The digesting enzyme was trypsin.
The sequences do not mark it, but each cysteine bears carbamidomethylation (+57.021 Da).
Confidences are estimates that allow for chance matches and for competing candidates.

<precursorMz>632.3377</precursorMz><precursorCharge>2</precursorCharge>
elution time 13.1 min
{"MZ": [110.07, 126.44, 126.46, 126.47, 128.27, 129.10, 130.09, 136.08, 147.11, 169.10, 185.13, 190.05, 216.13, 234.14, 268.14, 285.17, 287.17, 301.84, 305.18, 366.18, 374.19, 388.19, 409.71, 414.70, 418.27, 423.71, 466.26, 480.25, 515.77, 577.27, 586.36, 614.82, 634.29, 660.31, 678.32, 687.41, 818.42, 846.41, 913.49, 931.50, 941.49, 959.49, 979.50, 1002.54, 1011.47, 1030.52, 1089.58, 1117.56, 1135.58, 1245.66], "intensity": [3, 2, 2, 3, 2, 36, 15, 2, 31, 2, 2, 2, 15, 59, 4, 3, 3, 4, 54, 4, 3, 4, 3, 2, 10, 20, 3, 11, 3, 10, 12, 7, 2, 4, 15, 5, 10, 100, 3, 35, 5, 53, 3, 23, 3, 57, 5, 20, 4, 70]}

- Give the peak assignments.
  147.11  y1 +K
234.14  y2 +S
305.18  y3 +A
418.27  y4 +I
586.36  y6 +PA
687.41  y7 +T
979.50  y9 +YE
285.17  b2 +QR
577.27  b4 +YE
678.32  b5 +T
388.19  b6(2+) +P
846.41  b7 +A
423.71  b7(2+)
959.49  b8 +I
480.25  b8(2+)
1030.52  b9 +A
515.77  b9(2+)
1117.56  b10 +S
129.10  y1-H2O
130.09  y1-NH3
216.13  y2-H2O
287.17  y3-H2O
268.14  b2-NH3
660.31  b5-H2O
414.70  b7-H2O(2+)
941.49  b8-H2O
818.42  a7
931.50  a8
1002.54  a9
169.10  int(PA)
185.13  int(AI)
136.08  Imm-Y

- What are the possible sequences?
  {"QRYETPAIASK": 0.99}

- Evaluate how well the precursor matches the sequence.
  Taking 632.3382 as the calculated m/z, the error equals -0.8 ppm.

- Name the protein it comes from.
  Uncharacterized protein (SMACR_08951, A0A8S8ZRW8), residues 85 to 95.

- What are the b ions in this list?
  b2, b4, b5, b6, b7, b8, b9 and b10.

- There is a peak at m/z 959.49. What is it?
  m/z 959.49 is assigned as b8, that is, the first 8 residues (QRYETPAI), charge 1+.